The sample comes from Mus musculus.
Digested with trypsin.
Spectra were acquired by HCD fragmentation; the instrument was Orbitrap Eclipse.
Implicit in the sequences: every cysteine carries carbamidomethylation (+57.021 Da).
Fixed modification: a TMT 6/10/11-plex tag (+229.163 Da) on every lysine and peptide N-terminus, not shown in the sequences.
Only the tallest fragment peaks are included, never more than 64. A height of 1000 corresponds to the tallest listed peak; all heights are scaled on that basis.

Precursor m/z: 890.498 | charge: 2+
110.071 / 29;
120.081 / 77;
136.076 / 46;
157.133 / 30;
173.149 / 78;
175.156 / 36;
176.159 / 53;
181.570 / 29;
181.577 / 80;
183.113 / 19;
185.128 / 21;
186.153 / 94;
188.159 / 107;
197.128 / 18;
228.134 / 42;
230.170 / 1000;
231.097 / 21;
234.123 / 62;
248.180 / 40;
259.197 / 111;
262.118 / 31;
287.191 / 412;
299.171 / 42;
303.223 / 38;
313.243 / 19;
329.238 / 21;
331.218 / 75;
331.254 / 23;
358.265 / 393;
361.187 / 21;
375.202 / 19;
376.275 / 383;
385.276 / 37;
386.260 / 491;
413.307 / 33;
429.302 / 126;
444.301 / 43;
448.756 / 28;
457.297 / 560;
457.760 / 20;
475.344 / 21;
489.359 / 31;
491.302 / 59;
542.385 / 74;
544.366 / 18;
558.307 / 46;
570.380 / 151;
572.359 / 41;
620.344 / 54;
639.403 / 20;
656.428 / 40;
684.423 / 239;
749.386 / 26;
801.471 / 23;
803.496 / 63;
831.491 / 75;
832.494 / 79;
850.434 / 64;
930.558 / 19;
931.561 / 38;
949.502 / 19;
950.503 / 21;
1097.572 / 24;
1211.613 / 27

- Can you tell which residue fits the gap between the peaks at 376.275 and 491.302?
  They sit 115.027 apart, and that matches aspartate (D) (residue mass 115.027).

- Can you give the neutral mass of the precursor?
  1778.981 Da, calculated as (m/z − 1.00728) × 2.

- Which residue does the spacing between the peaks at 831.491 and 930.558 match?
  For a gap of 99.067, the match is valine (V), with residue mass 99.068.

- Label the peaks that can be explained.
  376.275 [y1+ +K], 491.302 [y2+ +D], 620.344 [y3+ +E], 749.386 [y4+ +E], 850.434 [y5+ +T], 949.502 [y6+ +V], 287.191 [b1+ +G], 386.260 [b2+ +V], 457.297 [b3+ +A], 570.380 [b4+ +I], 684.423 [b5+ +N], 831.491 [b6+ +F], 930.558 [b7+ +V], 259.197 [a1+], 358.265 [a2+], 429.302 [a3+], 542.385 [a4+], 656.428 [a5+], 803.496 [a6+], 157.133 [internal AI-CO], 185.128 [internal AI], 228.134 [internal IN], 231.097 [internal TE], 234.123 [internal NF-CO], 262.118 [internal NF], 299.171 [internal AIN], 361.187 [internal NFV], 375.202 [internal INF], 120.081 [imm. F], 230.170 [intact tag], 832.494 [b6+ 13C], 950.503 [y6+ 13C]

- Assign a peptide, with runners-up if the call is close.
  {"GVAINFVTEEDK": 0.99}

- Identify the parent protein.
  Eukaryotic initiation factor 4A-II (Eif4a2, P10630), residues 371 to 382.